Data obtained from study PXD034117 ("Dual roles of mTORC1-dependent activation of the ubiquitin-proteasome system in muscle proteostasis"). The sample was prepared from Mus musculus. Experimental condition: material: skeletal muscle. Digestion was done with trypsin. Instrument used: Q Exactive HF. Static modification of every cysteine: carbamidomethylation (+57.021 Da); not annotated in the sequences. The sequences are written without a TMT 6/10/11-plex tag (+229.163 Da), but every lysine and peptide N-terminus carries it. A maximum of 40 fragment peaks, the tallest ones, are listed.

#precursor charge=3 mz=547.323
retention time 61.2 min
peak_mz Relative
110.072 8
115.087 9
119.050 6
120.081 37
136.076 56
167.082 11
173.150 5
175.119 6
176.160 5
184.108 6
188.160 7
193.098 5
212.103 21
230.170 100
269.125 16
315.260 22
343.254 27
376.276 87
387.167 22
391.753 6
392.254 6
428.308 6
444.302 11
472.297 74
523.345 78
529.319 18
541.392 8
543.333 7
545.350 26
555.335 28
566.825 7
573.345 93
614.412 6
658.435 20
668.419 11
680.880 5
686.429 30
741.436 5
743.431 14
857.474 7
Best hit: IETIPNGYFK, high, 99%
Modifications: only the fixed ones
Formula: C72[13C]8H124N14[15N]2O20
Cleavages seen: 8 of 9
Species: Mus musculus
Residues the ladder does not order: G7-Y8
Peak labels: 376.276 -> y1, 523.345 -> y2, 743.431 -> y4, 857.474 -> y5, 343.254 -> b1, 472.297 -> b2, 573.345 -> b3, 686.429 -> b4, 555.335 -> b3-H2O, 668.419 -> b4-H2O, 315.260 -> a1, 444.302 -> a2, 545.350 -> a3, 658.435 -> a4, 184.108 -> int. PN-CO, 212.103 -> int. PN, 269.125 -> int. PNG, 120.081 -> imm F, 136.076 -> imm Y, 230.170 -> intact tag